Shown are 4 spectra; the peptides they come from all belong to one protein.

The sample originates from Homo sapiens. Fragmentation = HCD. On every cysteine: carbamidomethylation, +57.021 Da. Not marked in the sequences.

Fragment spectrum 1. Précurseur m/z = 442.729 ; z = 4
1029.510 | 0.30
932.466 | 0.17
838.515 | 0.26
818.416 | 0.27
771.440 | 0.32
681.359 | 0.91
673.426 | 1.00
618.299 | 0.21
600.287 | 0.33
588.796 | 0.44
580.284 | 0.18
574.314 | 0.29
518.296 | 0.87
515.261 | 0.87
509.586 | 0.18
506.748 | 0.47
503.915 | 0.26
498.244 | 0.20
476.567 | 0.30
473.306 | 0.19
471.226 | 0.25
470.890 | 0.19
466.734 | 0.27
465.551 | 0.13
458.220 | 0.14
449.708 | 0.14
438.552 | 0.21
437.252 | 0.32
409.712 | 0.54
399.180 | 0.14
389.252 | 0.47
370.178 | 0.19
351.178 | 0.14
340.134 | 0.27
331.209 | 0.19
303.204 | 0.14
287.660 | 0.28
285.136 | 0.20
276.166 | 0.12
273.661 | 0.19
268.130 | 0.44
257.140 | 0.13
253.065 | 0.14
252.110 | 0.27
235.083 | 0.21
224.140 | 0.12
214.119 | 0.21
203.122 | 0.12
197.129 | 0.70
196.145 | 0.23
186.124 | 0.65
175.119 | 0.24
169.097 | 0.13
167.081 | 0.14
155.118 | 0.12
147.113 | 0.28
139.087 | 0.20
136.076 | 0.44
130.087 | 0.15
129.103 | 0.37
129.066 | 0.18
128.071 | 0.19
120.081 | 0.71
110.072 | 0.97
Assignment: QIVNHFPNHYELTR, 99%
Fragment ions: 110.07 -> imm H, 120.08 -> imm F, 136.08 -> imm Y, 175.12 -> y1, 186.12 -> y3-H2O^2+, 214.12 -> internal-VN, 224.14 -> b2-H2O, 252.11 -> internal-NH, 257.14 -> internal-HF-CO, 276.17 -> y2, 285.14 -> internal-HF, 287.66 -> b5-H2O^2+, 351.18 -> internal-VNH, 389.25 -> y3, 399.18 -> internal-NHF, 409.71 -> y6^2+, 437.25 -> b4-H2O, 438.55 -> y10^3+, 458.22 -> y7-NH3^2+, 466.73 -> y7^2+, 476.57 -> y11^3+, 498.24 -> internal-VNHF, 506.75 -> y8-NH3^2+, 509.59 -> y12^3+, 515.26 -> y8^2+, 518.30 -> y4, 574.31 -> b5-H2O, 580.28 -> y9-NH3^2+, 588.80 -> y9^2+, 681.36 -> y5, 818.42 -> y6, 932.47 -> y7, 1029.51 -> y8

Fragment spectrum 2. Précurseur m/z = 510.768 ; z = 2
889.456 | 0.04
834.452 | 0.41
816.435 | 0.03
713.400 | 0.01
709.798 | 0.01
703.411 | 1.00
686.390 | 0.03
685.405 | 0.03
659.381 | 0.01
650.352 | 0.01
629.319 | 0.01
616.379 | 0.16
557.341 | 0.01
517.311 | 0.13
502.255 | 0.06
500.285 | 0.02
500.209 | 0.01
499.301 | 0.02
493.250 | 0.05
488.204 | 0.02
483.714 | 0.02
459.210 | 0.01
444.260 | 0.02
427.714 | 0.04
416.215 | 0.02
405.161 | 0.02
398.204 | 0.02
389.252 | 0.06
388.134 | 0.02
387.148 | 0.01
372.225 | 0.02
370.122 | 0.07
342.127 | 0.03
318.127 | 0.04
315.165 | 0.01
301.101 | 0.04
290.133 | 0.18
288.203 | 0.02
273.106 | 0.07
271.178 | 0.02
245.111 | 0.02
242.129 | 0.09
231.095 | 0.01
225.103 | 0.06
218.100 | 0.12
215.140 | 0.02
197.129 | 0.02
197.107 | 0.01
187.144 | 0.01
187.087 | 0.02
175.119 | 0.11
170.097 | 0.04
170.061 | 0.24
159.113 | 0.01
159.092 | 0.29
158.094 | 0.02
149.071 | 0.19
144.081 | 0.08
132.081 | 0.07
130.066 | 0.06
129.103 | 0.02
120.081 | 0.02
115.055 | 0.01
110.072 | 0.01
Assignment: WMSVQTIR, 99%
Fragment ions: 158.09 -> y1-NH3, 159.09 -> imm W, 175.12 -> y1, 187.14 -> internal-TI-CO, 197.13 -> internal-TI-H2O, 215.14 -> internal-TI, 271.18 -> y2-NH3, 288.20 -> y2, 290.13 -> a2, 315.17 -> internal-SVQ, 318.13 -> b2, 372.23 -> y3-NH3, 387.15 -> b3-H2O, 389.25 -> y3, 405.16 -> b3, 416.22 -> internal-SVQT, 499.30 -> y4-H2O, 500.29 -> y4-NH3, 502.26 -> prec-NH3^2+, 517.31 -> y4, 616.38 -> y5, 685.41 -> y6-H2O, 686.39 -> y6-NH3, 703.41 -> y6, 816.44 -> y7-H2O, 834.45 -> y7

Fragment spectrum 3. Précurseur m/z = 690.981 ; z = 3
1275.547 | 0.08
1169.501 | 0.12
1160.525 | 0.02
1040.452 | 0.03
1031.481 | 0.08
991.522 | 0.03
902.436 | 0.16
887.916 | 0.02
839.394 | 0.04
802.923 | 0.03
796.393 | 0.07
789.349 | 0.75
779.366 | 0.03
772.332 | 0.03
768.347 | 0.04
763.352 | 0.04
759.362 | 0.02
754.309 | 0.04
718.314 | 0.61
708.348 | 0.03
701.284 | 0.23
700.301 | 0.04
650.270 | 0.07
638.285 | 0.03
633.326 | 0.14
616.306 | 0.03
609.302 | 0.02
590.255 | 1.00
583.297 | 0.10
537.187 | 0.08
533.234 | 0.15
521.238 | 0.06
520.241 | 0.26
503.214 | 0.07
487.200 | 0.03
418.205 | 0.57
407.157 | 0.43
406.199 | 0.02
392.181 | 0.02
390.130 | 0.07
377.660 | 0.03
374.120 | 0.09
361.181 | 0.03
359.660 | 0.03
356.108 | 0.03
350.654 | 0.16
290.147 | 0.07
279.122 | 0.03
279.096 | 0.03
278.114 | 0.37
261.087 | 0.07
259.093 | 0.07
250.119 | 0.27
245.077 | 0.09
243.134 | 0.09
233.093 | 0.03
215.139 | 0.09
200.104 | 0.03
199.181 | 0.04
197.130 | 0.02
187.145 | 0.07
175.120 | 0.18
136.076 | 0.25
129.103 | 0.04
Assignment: NYEILYDEELAQGDGADR, 99%
Fragment ions: 136.08 -> imm Y, 175.12 -> y1, 200.10 -> internal-AQ, 215.14 -> internal-EI-CO, 243.13 -> internal-EI, 245.08 -> internal-DE, 250.12 -> a2, 259.09 -> internal-EE, 261.09 -> b2-NH3, 278.11 -> b2, 279.10 -> internal-YD, 290.15 -> y2, 350.65 -> y7-H2O^2+, 356.11 -> internal-DEE-H2O, 359.66 -> y7^2+, 361.18 -> y3, 374.12 -> internal-DEE, 390.13 -> b3-NH3, 392.18 -> internal-LYD, 406.20 -> internal-YEI, 407.16 -> b3, 418.21 -> y4, 503.21 -> b4-NH3, 520.24 -> b4, 533.23 -> y5, 537.19 -> internal-YDEE, 590.26 -> y6, 633.33 -> b5, 700.30 -> y7-H2O, 701.28 -> y7-NH3, 718.31 -> y7, 772.33 -> y8-NH3, 779.37 -> b6-NH3, 789.35 -> y8, 796.39 -> b6, 902.44 -> y9, 1031.48 -> y10, 1040.45 -> b8, 1160.53 -> y11, 1169.50 -> b9, 1275.55 -> y12

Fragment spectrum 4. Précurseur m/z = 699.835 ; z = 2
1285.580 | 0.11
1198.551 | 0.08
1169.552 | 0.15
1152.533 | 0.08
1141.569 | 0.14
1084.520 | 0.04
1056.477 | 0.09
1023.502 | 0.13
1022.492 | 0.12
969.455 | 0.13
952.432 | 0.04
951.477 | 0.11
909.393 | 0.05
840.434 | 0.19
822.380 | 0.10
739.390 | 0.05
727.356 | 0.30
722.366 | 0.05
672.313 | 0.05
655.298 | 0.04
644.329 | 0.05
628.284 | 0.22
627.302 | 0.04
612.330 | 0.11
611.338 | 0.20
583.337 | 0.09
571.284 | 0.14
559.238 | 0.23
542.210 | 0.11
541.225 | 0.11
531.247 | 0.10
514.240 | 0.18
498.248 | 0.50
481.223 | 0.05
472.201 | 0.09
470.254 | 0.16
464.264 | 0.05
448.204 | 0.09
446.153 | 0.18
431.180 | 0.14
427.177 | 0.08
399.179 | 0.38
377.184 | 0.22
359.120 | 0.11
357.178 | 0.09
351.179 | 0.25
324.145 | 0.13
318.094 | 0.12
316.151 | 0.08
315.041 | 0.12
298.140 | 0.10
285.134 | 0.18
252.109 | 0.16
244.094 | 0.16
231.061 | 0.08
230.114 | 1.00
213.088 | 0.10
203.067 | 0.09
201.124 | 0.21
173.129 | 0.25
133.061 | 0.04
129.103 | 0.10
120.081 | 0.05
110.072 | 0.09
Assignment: LSDDQIVNHFPN, 99%
Fragment ions: 110.07 -> imm H, 120.08 -> imm F, 133.06 -> y1, 173.13 -> a2, 201.12 -> b2, 203.07 -> internal-SD, 213.09 -> y2-NH3, 230.11 -> y2, 231.06 -> internal-DD, 244.09 -> internal-DQ, 252.11 -> internal-NH, 285.13 -> internal-HF, 298.14 -> b3-H2O, 316.15 -> b3, 318.09 -> internal-SDD, 351.18 -> internal-VNH, 357.18 -> internal-DQI, 359.12 -> internal-DDQ, 377.18 -> y3, 399.18 -> internal-NHF, 431.18 -> b4, 446.15 -> internal-SDDQ, 464.26 -> internal-IVNH, 472.20 -> internal-DDQI, 498.25 -> internal-VNHF, 514.24 -> y4, 541.23 -> b5-H2O, 542.21 -> b5-NH3, 559.24 -> b5, 628.28 -> y5, 644.33 -> a6, 655.30 -> b6-NH3, 672.31 -> b6, 727.36 -> y6, 840.43 -> y7, 951.48 -> y8-NH3, 1022.49 -> b9, 1023.50 -> b9 13C, 1141.57 -> a10, 1152.53 -> b10-NH3, 1169.55 -> b10, 1198.55 -> y10, 1285.58 -> y11

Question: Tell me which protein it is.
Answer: Polyglutamylase complex subunit TTLL1 (TTLL1, O95922).

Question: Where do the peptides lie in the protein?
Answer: WMSVQTIR (38-45), LSDDQIVNHFPN (56-67), QIVNHFPNHYELTR (60-73), NYEILYDEELAQGDGADR (377-394).

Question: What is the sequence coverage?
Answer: The protein has 423 residues and they cover 44 of them (10%).